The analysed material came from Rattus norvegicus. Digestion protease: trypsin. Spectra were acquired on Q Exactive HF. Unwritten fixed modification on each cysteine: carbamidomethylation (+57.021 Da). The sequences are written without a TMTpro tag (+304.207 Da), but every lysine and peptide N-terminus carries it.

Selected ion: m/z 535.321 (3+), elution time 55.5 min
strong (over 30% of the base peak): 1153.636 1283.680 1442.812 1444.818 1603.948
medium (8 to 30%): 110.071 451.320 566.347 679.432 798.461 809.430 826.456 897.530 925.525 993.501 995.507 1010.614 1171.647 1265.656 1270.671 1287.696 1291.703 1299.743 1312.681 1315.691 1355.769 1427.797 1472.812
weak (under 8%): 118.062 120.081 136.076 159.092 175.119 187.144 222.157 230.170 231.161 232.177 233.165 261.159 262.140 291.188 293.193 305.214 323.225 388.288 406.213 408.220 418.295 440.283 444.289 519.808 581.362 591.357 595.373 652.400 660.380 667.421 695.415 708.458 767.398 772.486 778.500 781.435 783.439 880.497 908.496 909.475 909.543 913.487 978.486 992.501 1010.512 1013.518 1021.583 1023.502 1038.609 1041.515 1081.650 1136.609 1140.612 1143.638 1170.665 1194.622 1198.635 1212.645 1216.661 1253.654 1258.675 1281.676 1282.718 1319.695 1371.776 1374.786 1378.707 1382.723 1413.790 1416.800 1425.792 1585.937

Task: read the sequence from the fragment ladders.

The precursor is at m/z 535.321, its charge is 3+, and its neutral mass is 1602.941 Da.

y ions: C-terminus first, starting mass water plus a proton (19.018):
y1 451.320: +432.302 = K(+304.21)
y2 566.347: +115.027 = D
y3 679.432: +113.085 = L/I
y4 778.500: +99.068 = V
y5 909.543: +131.043 = M
y7 1143.638: +234.095 = maybe A + Y, or F + S, or H + P; order not shown
From the end of the y ladder to the whole peptide (MH+): 460.31 = R with the terminal +304.21

b ions in order from the N-terminus, measured from a proton (1.007):
b 695.415: +694.408 = unidentified residues
b 826.456: +131.041 = M
b 925.525: +99.069 = V
b 1038.609: +113.084 = L/I
b 1153.636: +115.027 = D
Remainder from the last b ion to MH+ minus water: 432.30 = K(+304.21)

The steps fix R{234.095}MVLDK, where a mass stands for residues that they leave open. L is written for L/I.

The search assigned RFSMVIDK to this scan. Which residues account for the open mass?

234.095: FS, 234.100 by calculation
Calculated mass 1602.941 Da; observed 1602.941 Da.

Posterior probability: 99%
Marked peaks:
immonium F: 120.081
b(1)++: 231.161
whole tag: 305.214
y(1): 451.320
b(6)++: 519.808
y(2): 566.347
b(2)-NH3: 591.357
a(3): 667.421
y(3): 679.432
b(3): 695.415
y(4): 778.500
a(4): 798.461
b(4)-NH3: 809.430
b(4): 826.456
a(5): 897.530
b(5)-NH3: 908.496
y(5): 909.543
b(5): 925.525
a(6): 1010.614
b(6)-NH3: 1021.583
b(6): 1038.609
b(7)-NH3: 1136.609
y(7): 1143.638
b(7): 1153.636
p: 1603.948